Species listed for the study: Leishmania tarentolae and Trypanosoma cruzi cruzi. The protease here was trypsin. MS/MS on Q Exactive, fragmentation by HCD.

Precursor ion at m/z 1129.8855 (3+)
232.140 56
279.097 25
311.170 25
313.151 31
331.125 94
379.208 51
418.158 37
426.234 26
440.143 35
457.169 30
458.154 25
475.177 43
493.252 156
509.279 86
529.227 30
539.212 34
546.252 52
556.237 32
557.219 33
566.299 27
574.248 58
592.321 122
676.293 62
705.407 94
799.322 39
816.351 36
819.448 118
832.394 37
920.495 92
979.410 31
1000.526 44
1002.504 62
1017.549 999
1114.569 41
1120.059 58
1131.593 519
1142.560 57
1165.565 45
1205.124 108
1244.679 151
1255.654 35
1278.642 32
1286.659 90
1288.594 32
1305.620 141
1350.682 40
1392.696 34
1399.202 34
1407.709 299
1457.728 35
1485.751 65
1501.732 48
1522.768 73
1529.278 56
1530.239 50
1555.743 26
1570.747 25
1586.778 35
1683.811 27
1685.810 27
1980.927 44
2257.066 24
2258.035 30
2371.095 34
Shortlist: {"TNDSGVNQYGLRPVNSYDYLNPTNLVNFGR": 0.99}
Modifications: none
Elemental formula: C148H223N43O49
Calculated monoisotopic mass: 3386.6280 Da
Mass error: +2.0 ppm
Cleavages seen: 23 of 29
Measured neutral mass: 3386.635 Da
Assignments: 232.14 -> y_2 | 279.10 -> internal-YD | 311.17 -> internal-PVN | 313.15 -> internal-NPT | 331.13 -> b_3 | 379.21 -> y_3 | 418.16 -> b_4 | 426.23 -> internal-LNPT | 457.17 -> b_5-H2O | 458.15 -> b_5-NH3 | 475.18 -> b_5 | 493.25 -> y_4 | 509.28 -> y_9++ | 546.25 -> a_6 | 556.24 -> b_6-H2O | 557.22 -> b_6-NH3 | 566.30 -> y_10++ | 574.25 -> b_6 | 592.32 -> y_5 | 676.29 -> internal-PVNSYD | 705.41 -> y_6 | 799.32 -> b_8-NH3 | 816.35 -> b_8 | 819.45 -> y_7 | 920.50 -> y_8 | 979.41 -> b_9 | 1000.53 -> y_9-NH3 | 1017.55 -> y_9 | 1114.57 -> y_10-NH3 | 1120.06 -> y_19++ | 1131.59 -> y_10 | 1205.12 -> y_21++ | 1244.68 -> y_11 | 1286.66 -> y_22++ | 1288.59 -> b_12-NH3 | 1305.62 -> b_12 | 1350.68 -> y_23++ | 1399.20 -> y_24-NH3++ | 1407.71 -> y_24++ | 1485.75 -> y_26++ | 1501.73 -> b_14 | 1522.77 -> y_13 | 1529.28 -> y_27++ | 1586.78 -> y_28++ | 1980.93 -> b_18 | 2257.07 -> b_20 | 2371.10 -> b_21